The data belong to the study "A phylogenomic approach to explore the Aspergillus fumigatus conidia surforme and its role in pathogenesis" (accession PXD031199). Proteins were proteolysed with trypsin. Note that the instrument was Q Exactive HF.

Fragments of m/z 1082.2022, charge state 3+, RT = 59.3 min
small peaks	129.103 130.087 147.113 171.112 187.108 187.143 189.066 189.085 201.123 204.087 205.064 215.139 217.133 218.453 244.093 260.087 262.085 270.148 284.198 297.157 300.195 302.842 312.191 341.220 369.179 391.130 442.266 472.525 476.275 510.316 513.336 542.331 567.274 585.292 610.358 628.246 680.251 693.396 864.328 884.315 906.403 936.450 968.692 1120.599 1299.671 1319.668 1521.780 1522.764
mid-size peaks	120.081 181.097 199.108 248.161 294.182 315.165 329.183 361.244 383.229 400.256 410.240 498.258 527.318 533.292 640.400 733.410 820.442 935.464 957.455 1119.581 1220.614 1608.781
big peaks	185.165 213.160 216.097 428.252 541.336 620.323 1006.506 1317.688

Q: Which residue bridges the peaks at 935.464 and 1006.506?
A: That is a gap of 71.042, so it matches alanine (A) (residue mass 71.037).

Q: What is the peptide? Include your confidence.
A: IVSQIVTTSM[Oxidation]NEM[Oxidation]GLSGFPTIADSISGDITK (high, 99%)

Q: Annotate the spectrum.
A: y13 = 1317.688, b4 = 428.252, b2 = 213.160, y6 = 620.323, y10 = 1006.506, int(SQ) = 216.097, b5 = 541.336, a2 = 185.165, int(SQI) = 329.183, y8 = 820.442, y9 = 935.464, int(PT-H2O) = 181.097, y5 = 533.292, int(PT) = 199.108, imm. F = 120.081, b4-H2O = 410.240, y2 = 248.161, y3 = 361.244, int(PTI-H2O) = 294.182, int(VSQ) = 315.165, int(PTIAD) = 498.258, y7 = 733.410, int(PTIA) = 383.229, y11 = 1119.581, a4 = 400.256, b6 = 640.400, int(VT) = 201.123, int(GL) = 171.112, b12 = 1319.668, int(PTI) = 312.191, int(M[Oxidation]G) = 205.064, int(VSQ-H2O) = 297.157, y13-H2O = 1299.671, y1-H2O = 129.103, int(TI) = 215.139, int(QIVT) = 442.266, y1-NH3 = 130.087, y4 = 476.275, y15 = 1521.780, int(NE) = 244.093, int(M[Oxidation]NE) = 391.130, int(PTIADS) = 585.292, b3 = 300.195, int(QIV) = 341.220, int(VS) = 187.108, int(TI-CO) = 187.143, int(SGD) = 260.087, int(TS) = 189.085, y1 = 147.113, int(M[Oxidation]N) = 262.085

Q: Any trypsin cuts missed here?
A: No missed sites.